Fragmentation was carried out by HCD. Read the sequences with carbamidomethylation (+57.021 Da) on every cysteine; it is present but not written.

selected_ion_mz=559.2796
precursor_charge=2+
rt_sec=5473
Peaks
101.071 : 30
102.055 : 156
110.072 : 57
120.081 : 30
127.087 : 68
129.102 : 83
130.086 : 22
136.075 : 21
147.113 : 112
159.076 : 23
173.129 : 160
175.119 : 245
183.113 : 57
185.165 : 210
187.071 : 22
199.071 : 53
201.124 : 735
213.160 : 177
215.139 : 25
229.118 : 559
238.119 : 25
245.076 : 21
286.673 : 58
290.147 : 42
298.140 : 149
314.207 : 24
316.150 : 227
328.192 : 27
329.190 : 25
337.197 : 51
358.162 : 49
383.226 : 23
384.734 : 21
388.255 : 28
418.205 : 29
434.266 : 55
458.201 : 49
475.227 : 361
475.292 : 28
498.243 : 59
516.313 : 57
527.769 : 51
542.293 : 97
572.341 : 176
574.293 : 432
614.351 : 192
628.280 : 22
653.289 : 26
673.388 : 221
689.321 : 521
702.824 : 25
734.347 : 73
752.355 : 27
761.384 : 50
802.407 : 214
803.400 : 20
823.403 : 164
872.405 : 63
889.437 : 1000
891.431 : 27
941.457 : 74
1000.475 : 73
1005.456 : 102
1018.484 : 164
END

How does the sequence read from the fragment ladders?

The uncharged mass of the precursor at m/z 559.2796 (2+) is 1116.545 Da.

y ions: C-terminus first, starting mass water plus a proton (19.018):
y1 175.119: +156.101 = R
y2 290.147: +115.028 = D
y3 418.205: +128.058 = Q
y4 475.227: +57.022 = G
y5 574.293: +99.066 = V
y6 689.321: +115.028 = D
y7 802.407: +113.086 = L/I
y8 889.437: +87.030 = S
y9 1018.484: +129.047 = E
Taking the last y ion from MH+ leaves 99.07 = V

Stepping through the b ions from the N-terminus, beginning from a proton (1.007):
b2 229.118: +228.111 = a gap consistent with D + L/I, or E + V, or M + P
b3 316.150: +87.032 = S

The matched sequence, VESLDVGQDR, has a theoretical mass of 1116.541 Da. The masses do not tell L from I, so that choice is not read from the ladders.

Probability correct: 99%
Annotated peaks: immonium Q at 101.071 | immonium E at 102.055 | y1 at 175.119 | a2 at 201.124 | b2 at 229.118 | y2 at 290.147 | b3-18 at 298.140 | b3 at 316.150 | y3 at 418.205 | y4-17 at 458.201 | y4 at 475.227 | y5 at 574.293 | y6 at 689.321 | y7 at 802.407 | y8-17 at 872.405 | y8 at 889.437 | y9-18 at 1000.475 | y9 at 1018.484